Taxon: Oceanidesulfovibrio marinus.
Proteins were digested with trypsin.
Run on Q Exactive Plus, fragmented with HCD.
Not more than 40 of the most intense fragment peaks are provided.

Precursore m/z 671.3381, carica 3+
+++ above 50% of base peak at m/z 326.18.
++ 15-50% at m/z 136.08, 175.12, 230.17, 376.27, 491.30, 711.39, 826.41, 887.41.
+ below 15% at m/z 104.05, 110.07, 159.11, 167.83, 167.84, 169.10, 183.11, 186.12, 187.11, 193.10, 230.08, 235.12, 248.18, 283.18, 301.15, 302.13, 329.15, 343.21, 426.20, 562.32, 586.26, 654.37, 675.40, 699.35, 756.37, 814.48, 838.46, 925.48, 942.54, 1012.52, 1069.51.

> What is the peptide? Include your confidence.
VGHEYLGMLSVDGYDK[+229.1629] - 0.99

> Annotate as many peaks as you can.
376.27 → y1
491.30 → y2
654.37 → y3
711.39 → y4
826.41 → y5
925.48 → y6
1012.52 → y7
586.26 → b5
699.35 → b6
756.37 → b7
887.41 → b8
1069.51 → b10-H2O
159.11 → internal SV-CO
169.10 → internal SV-H2O
187.11 → internal SV
302.13 → internal SVD
104.05 → immonium M
110.07 → immonium H
136.08 → immonium Y
230.17 → whole tag

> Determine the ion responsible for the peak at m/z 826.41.
m/z 826.41 is assigned as y5, that is, the last 5 residues (DGYDK), charge 1+.

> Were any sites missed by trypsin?
No site was missed.